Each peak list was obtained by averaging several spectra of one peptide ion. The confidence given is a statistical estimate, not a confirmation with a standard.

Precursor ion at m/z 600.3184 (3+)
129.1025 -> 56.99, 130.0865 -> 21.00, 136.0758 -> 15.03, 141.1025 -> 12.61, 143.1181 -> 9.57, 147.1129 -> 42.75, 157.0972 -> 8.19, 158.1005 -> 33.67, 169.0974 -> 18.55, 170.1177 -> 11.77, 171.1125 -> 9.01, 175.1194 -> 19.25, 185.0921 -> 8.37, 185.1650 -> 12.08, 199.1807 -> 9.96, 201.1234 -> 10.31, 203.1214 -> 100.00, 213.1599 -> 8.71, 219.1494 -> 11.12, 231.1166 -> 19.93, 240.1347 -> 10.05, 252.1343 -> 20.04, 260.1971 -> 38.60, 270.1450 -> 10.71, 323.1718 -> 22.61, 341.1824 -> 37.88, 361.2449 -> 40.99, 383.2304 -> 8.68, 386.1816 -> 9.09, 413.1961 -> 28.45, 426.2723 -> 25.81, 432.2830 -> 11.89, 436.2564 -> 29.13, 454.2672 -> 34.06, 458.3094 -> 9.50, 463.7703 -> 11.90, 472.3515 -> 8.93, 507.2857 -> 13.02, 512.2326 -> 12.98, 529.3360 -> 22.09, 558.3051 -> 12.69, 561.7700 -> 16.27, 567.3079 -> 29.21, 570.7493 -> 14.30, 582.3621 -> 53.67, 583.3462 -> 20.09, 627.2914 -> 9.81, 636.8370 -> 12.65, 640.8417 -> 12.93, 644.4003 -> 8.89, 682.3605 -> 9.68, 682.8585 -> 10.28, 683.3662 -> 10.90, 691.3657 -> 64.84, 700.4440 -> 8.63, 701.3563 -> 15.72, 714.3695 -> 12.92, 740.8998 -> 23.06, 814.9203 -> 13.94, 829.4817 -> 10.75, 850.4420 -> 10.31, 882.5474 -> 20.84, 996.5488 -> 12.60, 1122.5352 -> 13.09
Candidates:
* VANLEAQLAEAQTRER	90%
Mods: none | Molecular formula: C74H127N25O27 | Cleavages seen: 5 of 15 | Protein match: Protein GrpE (grpE, P09372) | Location: 44-59 | Residues whose order the peaks leave open: N3-L4, A6-E15
Explained peaks: 175.1194 = y1, 636.8370 = y11(2+), 701.3563 = y12(2+), 814.9203 = y14(2+), 850.4420 = y15(2+), 171.1125 = b2, 143.1181 = a2

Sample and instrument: The sample was sourced from Escherichia coli. Fragmentation used: HCD.